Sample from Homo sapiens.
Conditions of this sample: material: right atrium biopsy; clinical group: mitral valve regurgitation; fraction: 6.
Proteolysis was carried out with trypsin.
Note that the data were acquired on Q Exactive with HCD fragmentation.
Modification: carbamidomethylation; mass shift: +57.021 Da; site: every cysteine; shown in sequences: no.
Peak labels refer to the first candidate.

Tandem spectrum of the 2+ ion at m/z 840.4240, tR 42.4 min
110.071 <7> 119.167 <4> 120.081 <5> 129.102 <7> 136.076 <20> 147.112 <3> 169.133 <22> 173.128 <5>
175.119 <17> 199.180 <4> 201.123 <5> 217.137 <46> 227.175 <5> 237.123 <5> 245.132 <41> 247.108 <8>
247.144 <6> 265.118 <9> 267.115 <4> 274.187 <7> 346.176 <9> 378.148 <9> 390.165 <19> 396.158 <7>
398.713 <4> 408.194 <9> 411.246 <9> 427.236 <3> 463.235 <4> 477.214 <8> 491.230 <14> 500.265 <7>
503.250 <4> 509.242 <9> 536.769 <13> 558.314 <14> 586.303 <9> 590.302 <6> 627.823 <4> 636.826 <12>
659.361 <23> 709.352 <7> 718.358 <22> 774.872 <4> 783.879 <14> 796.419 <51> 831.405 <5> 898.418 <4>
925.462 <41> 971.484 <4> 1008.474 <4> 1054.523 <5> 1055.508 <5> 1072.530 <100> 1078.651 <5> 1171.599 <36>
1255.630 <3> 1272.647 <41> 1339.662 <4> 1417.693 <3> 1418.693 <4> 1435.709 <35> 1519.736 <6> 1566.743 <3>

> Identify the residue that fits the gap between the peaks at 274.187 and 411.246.
The residue matching the gap of 137.059 is histidine (H), residue mass 137.059.

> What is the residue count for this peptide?
Length: 13 residues.

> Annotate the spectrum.
175.119: y1 +R, 274.187: y2 +V, 411.246: y3 +H, 558.314: y4 +F, 659.361: y5 +T, 796.419: y6 +H, 398.713: y6++, 925.462: y7 +E, 463.235: y7++, 1072.530: y8 +F, 536.769: y8++, 1171.599: y9 +V, 586.303: y9++, 1272.647: y10 +T, 636.826: y10++, 1435.709: y11 +Y, 718.358: y11++, 1566.743: y12 +M, 783.879: y12++, 245.132: b2 +IM, 408.194: b3 +Y, 509.242: b4 +T, 1054.523: y8-H2O, 1055.508: y8-NH3, 1255.630: y10-NH3, 627.823: y10-H2O++, 1417.693: y11-H2O, 1418.693: y11-NH3, 709.352: y11-H2O++, 774.872: y12-H2O++, 491.230: b4-H2O, 590.302: b5-H2O, 217.137: a2, 173.128: TV-CO internal, 201.123: TV internal, 237.123: YT-CO internal, 247.108: YT-H2O internal, 247.144: VF internal, 265.118: YT internal, 378.148: MYT-H2O internal, 396.158: MYT internal, 110.071: imm(H), 120.081: imm(F), 136.076: imm(Y)

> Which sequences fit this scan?
IMYTVFEHTFHVR
Match probability: 99%

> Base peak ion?
The peak at m/z 1072.530 is y8: the last 8 residues (FEHTFHVR), charge 1+.

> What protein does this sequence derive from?
Glycine--tRNA ligase (GARS1, P41250), residues 584 to 596.

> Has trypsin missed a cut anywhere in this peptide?
Zero.

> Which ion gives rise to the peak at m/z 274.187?
The peak at m/z 274.187 is assigned to y2, which represents the last 2 residues (VR), charge 1+.